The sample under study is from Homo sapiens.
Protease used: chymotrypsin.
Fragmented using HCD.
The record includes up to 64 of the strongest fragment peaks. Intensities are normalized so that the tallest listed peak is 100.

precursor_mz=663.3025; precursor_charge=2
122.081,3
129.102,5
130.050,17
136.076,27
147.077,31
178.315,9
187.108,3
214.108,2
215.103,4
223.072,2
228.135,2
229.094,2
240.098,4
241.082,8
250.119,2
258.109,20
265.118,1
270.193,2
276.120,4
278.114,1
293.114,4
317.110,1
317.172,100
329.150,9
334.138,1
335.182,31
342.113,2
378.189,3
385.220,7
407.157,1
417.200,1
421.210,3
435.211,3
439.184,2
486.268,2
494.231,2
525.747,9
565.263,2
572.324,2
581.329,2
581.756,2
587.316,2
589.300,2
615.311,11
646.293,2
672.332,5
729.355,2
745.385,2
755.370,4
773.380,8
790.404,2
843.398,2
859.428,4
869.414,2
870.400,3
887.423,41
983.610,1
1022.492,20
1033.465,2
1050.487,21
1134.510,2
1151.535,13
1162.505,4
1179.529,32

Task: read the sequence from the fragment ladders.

Precursor (2+) at m/z 663.3025: neutral mass 1324.590 Da.

The y series is read from the C-terminus and starts from water plus a proton (19.018):
y1 147.077: +128.059 = Q
y2 276.120: +129.043 = E
y3 439.184: +163.064 = Y
End of the y ladder to MH+: 886.41 = a gap (residues unknown)

b ladder as read from the N-terminus, with a proton (1.007) as the base:
b2 270.193: +269.186 = possibly L/I + R
b3 385.220: +115.027 = D
b4 486.268: +101.048 = T
b5 615.311: +129.043 = E
b6 672.332: +57.021 = G
b7 773.380: +101.048 = T
b8 887.423: +114.043 = N
b9 1050.487: +163.064 = Y
b10 1179.529: +129.042 = E
How far from the last b ion to MH+ minus water? 128.06 = Q

These singly charged ions give only part of the sequence: [269.186]DTEGTNYEQ.

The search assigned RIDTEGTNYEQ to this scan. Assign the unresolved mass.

The gap of 269.186 is RI, calculated 269.185.
The whole peptide comes to 1324.590 Da, against 1324.590 measured.

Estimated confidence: 99%
Ion assignments:
887.423 b8
1179.529 b10
147.077 y1
136.076 Imm-Y
1050.487 b9
1022.492 a9
258.109 y2-18
130.050 y1-17
1151.535 a10
615.311 b5
525.747 b9^2
773.380 b7
385.220 b3
672.332 b6
293.114 int(YE)
276.120 y2
755.370 b7-18
1162.505 b10-17
859.428 a8
870.400 b8-17
378.189 b7-18^2
435.211 b8-18^2
869.414 b8-18
486.268 b4
745.385 a7
581.756 b10-17^2
1033.465 b9-17
439.184 y3
270.193 b2
587.316 a5
250.119 int(NY-28)
407.157 int(NYE)
278.114 int(NY)
265.118 int(YE-28)